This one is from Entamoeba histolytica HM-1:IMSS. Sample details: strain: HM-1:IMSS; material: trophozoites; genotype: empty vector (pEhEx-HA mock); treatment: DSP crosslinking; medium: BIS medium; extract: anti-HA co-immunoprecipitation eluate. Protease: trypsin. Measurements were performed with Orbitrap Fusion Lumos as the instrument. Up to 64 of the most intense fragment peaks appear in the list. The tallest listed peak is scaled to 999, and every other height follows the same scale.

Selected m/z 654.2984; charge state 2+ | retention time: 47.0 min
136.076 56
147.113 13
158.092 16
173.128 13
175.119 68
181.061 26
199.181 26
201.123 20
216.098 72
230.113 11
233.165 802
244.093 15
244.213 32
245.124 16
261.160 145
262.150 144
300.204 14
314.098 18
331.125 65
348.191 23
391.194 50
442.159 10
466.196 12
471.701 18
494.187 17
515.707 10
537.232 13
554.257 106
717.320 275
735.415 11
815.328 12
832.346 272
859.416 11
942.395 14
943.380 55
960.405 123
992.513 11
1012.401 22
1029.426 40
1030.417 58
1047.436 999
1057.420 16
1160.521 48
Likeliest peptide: FISQDYYESR
Certainty: confident
Mods: none
Precursor error: -0.6 ppm
Matched intensity: 94%
Bond coverage: 9 of 9
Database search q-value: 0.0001
Species: Entamoeba histolytica
Stretches of unproven order: none
Assigned peaks: 136.076 -> imm Y | 158.092 -> y1-NH3 | 173.128 -> int. IS-CO | 175.119 -> y1 | 201.123 -> int. IS | 216.098 -> int. SQ | 233.165 -> a2 | 244.093 -> int. QD | 245.124 -> y2-NH3 | 261.160 -> b2 | 262.150 -> y2 | 331.125 -> int. SQD | 348.191 -> b3 | 391.194 -> y3 | 442.159 -> int. DYY | 471.701 -> y7-H2O++ | 494.187 -> int. SQDY | 515.707 -> y8-NH3++ | 537.232 -> y4-NH3 | 554.257 -> y4 | 717.320 -> y5 | 815.328 -> y6-NH3 | 832.346 -> y6 | 942.395 -> y7-H2O | 943.380 -> y7-NH3 | 960.405 -> y7 | 1029.426 -> b8-NH3 | 1030.417 -> y8-NH3 | 1047.436 -> y8 | 1160.521 -> y9